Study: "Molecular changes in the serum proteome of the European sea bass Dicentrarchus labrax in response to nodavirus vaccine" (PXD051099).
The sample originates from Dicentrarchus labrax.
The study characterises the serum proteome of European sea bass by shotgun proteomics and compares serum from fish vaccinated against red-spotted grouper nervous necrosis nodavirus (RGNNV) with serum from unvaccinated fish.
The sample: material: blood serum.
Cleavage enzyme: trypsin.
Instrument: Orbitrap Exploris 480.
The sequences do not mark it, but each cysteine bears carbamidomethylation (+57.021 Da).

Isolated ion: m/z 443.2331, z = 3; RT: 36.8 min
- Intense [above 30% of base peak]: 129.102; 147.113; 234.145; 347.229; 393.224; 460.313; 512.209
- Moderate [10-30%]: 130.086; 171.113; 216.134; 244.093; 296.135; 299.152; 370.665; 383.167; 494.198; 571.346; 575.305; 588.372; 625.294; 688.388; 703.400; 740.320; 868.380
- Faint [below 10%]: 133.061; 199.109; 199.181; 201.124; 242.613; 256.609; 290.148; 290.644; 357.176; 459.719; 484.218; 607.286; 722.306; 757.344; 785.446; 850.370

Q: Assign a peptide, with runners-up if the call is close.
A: TGHSELDQIISK
Reliability: 0.99

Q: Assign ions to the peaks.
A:
* 129.102 = y1-18
* 130.086 = y1-17
* 147.113 = y1
* 201.124 = IS internal
* 216.134 = y2-18
* 234.145 = y2
* 244.093 = DQ internal
* 256.609 = b5^2+
* 296.135 = b3
* 347.229 = y3
* 357.176 = LDQ internal
* 370.665 = b7^2+
* 383.167 = b4
* 460.313 = y4
* 484.218 = a5
* 494.198 = b5-18
* 512.209 = b5
* 571.346 = y5-17
* 588.372 = y5
* 607.286 = b6-18
* 625.294 = b6
* 703.400 = y6
* 722.306 = b7-18
* 740.320 = b7
* 850.370 = b8-18
* 868.380 = b8